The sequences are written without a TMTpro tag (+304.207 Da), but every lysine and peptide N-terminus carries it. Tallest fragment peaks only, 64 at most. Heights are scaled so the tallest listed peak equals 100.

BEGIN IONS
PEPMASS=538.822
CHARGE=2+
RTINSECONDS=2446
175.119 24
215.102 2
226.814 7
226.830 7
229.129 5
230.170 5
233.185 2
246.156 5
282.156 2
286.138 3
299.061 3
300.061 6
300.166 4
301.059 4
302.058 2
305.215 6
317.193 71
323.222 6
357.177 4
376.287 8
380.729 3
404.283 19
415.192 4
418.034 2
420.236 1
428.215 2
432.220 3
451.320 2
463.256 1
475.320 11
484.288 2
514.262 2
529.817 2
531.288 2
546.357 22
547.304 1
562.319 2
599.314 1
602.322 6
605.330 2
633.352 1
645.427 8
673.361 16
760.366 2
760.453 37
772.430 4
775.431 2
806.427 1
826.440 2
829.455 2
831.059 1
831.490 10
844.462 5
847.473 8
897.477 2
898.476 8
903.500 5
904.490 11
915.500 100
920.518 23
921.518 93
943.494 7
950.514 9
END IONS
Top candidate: VAAVDAAR
Confidence: 99%
PTMs: only the fixed ones; Formula: C40[13C]7H82N12[15N]2O14; Theoretical neutral mass: 1075.6310 Da; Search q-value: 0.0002
Annotated peaks: 175.119: y1; 215.102: internal-VD; 229.129: y2-NH3; 246.156: y2; 286.138: internal-AVD; 300.166: y3-NH3; 305.215: intact tag; 317.193: y3; 357.177: internal-AAVD; 376.287: a1; 404.283: b1; 415.192: y4-NH3; 432.220: y4; 475.320: b2; 514.262: y5-NH3; 529.817: p-H2O^2; 531.288: y5; 546.357: b3; 602.322: y6; 645.427: b4; 673.361: y7; 760.453: b5; 831.490: b6

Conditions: Derived from Bdellovibrio bacteriovorus HD100. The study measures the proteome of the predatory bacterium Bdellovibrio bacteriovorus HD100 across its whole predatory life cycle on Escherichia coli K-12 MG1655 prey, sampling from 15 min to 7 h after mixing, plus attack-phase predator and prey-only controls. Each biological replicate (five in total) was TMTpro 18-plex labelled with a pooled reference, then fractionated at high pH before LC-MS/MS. Recorded for this sample: strain: HD100 and K-12 MG1655; material: cell pellet; genotype: wild type; medium: Ca/HEPES buffer. Proteins were cut into peptides with trypsin. Acquisition instrument: Orbitrap Fusion Lumos.